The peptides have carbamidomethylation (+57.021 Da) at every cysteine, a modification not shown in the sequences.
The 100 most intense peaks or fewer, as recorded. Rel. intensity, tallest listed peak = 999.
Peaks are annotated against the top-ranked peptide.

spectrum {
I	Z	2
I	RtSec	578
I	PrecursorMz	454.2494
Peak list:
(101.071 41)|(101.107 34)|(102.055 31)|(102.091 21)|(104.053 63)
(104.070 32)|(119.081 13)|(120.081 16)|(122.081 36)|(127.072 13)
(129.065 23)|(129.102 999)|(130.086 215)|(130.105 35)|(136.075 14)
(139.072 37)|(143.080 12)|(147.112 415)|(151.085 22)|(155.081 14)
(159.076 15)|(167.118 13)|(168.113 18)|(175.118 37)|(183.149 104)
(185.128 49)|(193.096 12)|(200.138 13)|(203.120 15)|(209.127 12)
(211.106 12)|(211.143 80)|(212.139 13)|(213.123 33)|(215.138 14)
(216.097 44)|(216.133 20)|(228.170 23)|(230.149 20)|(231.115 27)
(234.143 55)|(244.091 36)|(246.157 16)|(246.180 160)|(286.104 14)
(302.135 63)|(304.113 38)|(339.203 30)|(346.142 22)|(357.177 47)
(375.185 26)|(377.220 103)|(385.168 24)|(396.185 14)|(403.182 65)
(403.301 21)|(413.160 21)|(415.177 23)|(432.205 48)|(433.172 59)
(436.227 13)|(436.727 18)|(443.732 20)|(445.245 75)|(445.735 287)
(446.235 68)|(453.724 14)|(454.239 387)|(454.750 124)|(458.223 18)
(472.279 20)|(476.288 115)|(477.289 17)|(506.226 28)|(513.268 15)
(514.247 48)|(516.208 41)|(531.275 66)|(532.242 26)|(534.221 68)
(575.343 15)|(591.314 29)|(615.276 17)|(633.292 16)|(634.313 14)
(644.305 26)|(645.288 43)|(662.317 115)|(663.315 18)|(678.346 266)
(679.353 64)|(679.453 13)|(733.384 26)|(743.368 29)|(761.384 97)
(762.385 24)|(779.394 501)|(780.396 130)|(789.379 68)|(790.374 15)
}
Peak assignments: 147.112 is y1 +K; 246.180 is y2 +V; 377.220 is y3 +M; 476.288 is y4 +V; 591.314 is y5 +D; 678.346 is y6 +S; 779.394 is y7 +T; 230.149 is b2 +KT; 432.205 is b4 +SD; 531.275 is b5 +V; 662.317 is b6 +M; 761.384 is b7 +V; 129.102 is y1-H2O; 130.086 is y1-NH3; 228.170 is y2-H2O; 212.139 is b2-H2O; 213.123 is b2-NH3; 415.177 is b4-NH3; 513.268 is b5-H2O; 514.247 is b5-NH3; 644.305 is b6-H2O; 645.288 is b6-NH3; 743.368 is b7-H2O; 101.107 is a1; 733.384 is a7; 445.245 is p-H2O++; 445.735 is p-NH3++; 203.120 is internal-VM-CO; 231.115 is internal-VM; 286.104 is internal-TSD-H2O; 302.135 is internal-SDV; 304.113 is internal-TSD; 346.142 is internal-DVM; 403.182 is internal-TSDV; 433.172 is internal-SDVM; 104.053 is M immonium; 130.105 is y1-H2O 13C; 446.235 is p-NH3++ 13C; 477.289 is y4 13C; 663.315 is b6 13C; 679.353 is y6 13C; 762.385 is b7 13C; 780.396 is y7 13C
Best candidate: KTSDVMVK
Estimated confidence: 0.99
Runners-up: n/a
Chemical formula: C38H70N10O13S; Error: -0.2 ppm; Observed mass: 906.484 Da

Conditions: Origin (species): Marchantia polymorpha. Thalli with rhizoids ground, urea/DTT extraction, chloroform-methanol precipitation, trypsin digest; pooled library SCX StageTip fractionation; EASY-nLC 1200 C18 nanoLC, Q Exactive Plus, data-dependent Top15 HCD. Recorded for this sample: run type: fraction series; material: thallus with rhizoids; pooled conditions: Tak-1, Tak-2, Mpfer-1, Mpmri-1; extract: strong cation exchange fractionation; fraction: SCX fraction 6. Peptides were produced with trypsin as the protease. How were the spectra acquired? On Q Exactive Plus, using HCD.